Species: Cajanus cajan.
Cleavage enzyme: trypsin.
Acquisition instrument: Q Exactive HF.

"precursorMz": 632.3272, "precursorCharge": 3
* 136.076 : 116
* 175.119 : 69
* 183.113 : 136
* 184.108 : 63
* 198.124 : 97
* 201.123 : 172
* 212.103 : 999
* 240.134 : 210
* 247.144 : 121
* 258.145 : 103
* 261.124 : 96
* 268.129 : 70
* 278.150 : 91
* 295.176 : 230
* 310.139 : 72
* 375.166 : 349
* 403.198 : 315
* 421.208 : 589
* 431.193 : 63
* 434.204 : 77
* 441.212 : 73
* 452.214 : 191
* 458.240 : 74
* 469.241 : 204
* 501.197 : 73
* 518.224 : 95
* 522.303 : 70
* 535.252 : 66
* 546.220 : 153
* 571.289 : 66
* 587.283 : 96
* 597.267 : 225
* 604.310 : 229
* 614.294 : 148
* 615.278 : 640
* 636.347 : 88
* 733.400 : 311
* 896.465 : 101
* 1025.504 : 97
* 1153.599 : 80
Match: E(cam)VQEAKKEYPNSFIR - 30%; or EVQEAK(cam)KEYPNSFIR - 30%; or anything else - 40%
Fragment ions, taking the likeliest candidate:
Y immonium: 136.076
y1: 175.119
a2: 258.145
b2-H2O: 268.129
y4: 522.303
y5: 636.347
y6: 733.400
y7: 896.465
y8: 1025.504
y9: 1153.599